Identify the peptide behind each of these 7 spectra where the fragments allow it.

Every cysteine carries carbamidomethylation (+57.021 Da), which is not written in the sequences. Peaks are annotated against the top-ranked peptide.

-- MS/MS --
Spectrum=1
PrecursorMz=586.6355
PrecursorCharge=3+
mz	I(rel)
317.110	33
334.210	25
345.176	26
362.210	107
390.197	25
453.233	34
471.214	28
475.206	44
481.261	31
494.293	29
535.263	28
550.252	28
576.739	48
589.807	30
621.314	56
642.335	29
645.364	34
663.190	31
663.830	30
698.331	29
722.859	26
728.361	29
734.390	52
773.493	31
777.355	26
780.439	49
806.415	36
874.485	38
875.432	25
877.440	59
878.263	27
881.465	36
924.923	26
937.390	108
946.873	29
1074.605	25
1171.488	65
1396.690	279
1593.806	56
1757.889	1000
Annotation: {"a2": 334.210, "b2-NH3": 345.176, "b2": 362.210, "internal AEHH": 475.206, "y10-H2O^2": 589.807, "y5": 621.314, "y6": 734.390, "b7": 877.440, "y7": 881.465, "y12": 1396.690, "y13-NH3": 1593.806, "prec": 1757.889}
Candidates, best first:
- FK[hydroxyisobutyryl]AESDLFLAEHHK 0.40

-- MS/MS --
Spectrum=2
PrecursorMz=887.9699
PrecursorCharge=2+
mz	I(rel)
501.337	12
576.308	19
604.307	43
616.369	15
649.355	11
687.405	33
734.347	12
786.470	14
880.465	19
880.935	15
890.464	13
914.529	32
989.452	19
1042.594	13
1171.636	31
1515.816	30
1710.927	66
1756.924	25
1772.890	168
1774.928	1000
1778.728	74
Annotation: {"y4": 501.337, "a4": 576.308, "b4": 604.307, "y5": 616.369, "y6": 687.405, "y7": 786.470, "y8": 914.529, "b7": 989.452, "y9": 1042.594, "y10": 1171.636, "prec": 1774.928}
Candidates, best first:
- LM[Oxidation]EK[hydroxyisobutyryl]EQQVADLQLK 0.40

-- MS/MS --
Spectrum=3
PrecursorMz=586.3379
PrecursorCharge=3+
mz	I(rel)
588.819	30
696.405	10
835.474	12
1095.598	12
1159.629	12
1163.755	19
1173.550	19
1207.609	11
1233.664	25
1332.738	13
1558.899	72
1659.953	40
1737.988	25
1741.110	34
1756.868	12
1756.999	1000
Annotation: {"b10^2": 588.819, "y6": 696.405, "y10": 1233.664, "y11": 1332.738, "y13": 1558.899, "y14": 1659.953, "prec": 1756.999}
Candidates, best first:
- PTLIVHGEK[hydroxyisobutyryl]DPLVPR 0.40

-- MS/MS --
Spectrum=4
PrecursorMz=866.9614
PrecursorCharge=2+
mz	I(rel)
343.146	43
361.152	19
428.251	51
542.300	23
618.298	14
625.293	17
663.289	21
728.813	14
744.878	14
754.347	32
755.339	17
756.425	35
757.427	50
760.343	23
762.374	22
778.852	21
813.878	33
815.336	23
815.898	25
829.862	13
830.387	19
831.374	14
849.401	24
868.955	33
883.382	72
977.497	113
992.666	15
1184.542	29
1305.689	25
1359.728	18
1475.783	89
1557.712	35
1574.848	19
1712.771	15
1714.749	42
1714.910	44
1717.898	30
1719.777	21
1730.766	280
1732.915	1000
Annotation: {"b5": 428.251, "b6": 542.300, "b7": 756.425, "y9": 977.497, "y11": 1305.689, "y13": 1475.783, "y14": 1574.848, "prec": 1732.915}
Candidates, best first:
- TGVAVNK[hydroxyisobutyryl]PAEFTVDAK 0.35

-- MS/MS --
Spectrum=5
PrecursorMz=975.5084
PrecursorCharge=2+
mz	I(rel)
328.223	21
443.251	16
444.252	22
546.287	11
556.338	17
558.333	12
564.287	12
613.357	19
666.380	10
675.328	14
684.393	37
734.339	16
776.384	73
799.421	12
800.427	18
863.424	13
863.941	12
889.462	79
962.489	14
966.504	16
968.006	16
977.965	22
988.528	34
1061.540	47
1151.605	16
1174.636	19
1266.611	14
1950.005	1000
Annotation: {"b2": 328.223, "b3": 443.251, "y4": 546.287, "b4": 556.338, "b5": 613.357, "b6-H2O": 666.380, "y5": 675.328, "b6": 684.393, "y6": 776.384, "b7": 799.421, "y7": 889.462, "b8": 962.489, "prec-H2O^2": 966.504, "y8": 988.528, "b9": 1061.540, "y9": 1151.605, "b10": 1174.636, "y10": 1266.611, "prec": 1950.005}
Candidates, best first:
- LK[hydroxyisobutyryl]DLGADYVLTEEELR 0.85
Monoisotopic mass: 1948.9993 Da; Intensity explained: 91%; Taxon: Mus musculus

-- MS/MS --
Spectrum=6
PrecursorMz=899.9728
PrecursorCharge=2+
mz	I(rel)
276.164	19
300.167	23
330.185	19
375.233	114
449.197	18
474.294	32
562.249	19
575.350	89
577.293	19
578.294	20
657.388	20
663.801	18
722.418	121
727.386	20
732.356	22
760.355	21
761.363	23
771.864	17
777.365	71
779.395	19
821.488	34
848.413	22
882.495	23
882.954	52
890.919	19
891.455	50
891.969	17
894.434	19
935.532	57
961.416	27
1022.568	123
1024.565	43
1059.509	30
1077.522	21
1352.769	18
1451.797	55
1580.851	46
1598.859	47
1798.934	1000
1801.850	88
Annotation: {"y2": 276.164, "y3": 375.233, "b4": 449.197, "y4": 474.294, "y5": 575.350, "internal FTNK[hydroxyisobutyryl]": 577.293, "y6": 722.418, "b6-NH3": 760.355, "b6": 777.365, "y7": 821.488, "prec-NH3^2": 891.455, "y8": 935.532, "b8-NH3": 961.416, "y9": 1022.568, "b9-H2O": 1059.509, "b9": 1077.522, "y12": 1451.797, "y13-H2O": 1580.851, "y13": 1598.859, "prec": 1798.934}
Candidates, best first:
- EAFTNK[hydroxyisobutyryl]SNVFTVVTR 0.90
Monoisotopic mass: 1797.9261 Da; Intensity explained: 79%; Taxon: Mus musculus

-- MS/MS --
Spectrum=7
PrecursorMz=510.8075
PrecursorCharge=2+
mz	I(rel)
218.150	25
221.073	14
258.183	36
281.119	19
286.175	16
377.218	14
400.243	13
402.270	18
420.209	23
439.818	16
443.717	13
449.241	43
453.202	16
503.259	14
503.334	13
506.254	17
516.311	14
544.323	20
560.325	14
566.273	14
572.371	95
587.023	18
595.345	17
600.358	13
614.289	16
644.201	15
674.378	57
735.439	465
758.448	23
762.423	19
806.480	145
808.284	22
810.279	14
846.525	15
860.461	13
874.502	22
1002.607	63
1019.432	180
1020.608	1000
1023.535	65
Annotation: {"y2": 218.150, "y5^2": 258.183, "b2": 286.175, "y4": 402.270, "b3": 449.241, "b4": 506.254, "y6": 572.371, "y7": 735.439, "y8": 806.480, "b8": 874.502, "prec": 1020.608}
Candidates, best first:
- K[hydroxyisobutyryl]AYGLALAK 0.90
Monoisotopic mass: 1019.6015 Da; Intensity explained: 71%; Taxon: Mus musculus

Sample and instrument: Sample organism: Mus musculus. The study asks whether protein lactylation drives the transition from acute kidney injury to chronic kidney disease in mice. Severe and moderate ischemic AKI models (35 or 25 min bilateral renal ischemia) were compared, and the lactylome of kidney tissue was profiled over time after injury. Digest: trypsin. MS instrument: timsTOF Pro. Note that fragments of known charge are reported as if singly charged.